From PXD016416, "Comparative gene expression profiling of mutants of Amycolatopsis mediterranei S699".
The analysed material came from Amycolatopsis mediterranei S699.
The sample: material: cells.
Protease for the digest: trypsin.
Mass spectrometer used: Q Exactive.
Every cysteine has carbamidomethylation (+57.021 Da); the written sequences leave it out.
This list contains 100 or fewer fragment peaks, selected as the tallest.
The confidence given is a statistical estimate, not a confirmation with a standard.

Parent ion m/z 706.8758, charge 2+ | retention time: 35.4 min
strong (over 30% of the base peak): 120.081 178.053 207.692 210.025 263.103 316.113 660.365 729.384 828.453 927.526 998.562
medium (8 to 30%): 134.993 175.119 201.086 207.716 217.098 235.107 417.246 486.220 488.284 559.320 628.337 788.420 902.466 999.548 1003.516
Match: AEDVAVVTPEQVR [99%]
Monoisotopic mass: 1411.7307 Da; Precursor error: +4.5 ppm; Cleavages seen: 8 of 12; Taxon: Amycolatopsis mediterranei; Neutral mass: 1411.737 Da; Residues the ladder does not order: A1-E2, P9-V12
Annotation: 828.45 -> y7+ | 729.38 -> y6+ | 927.53 -> y8+ | 998.56 -> y9+ | 316.11 -> b3+ | 628.34 -> y5+ | 486.22 -> b5+ | 201.09 -> b2+ | 175.12 -> y1+
Probably mixed in: FDFTNQTAAAQAK, 2+, precursor 706.84. Ions: 263.10 -> b2+ | 417.25 -> y4+ | 488.28 -> y5+ | 559.32 -> y6+ | 660.37 -> y7+ | 788.42 -> y8+ | 902.47 -> y9+ | 1003.52 -> y10+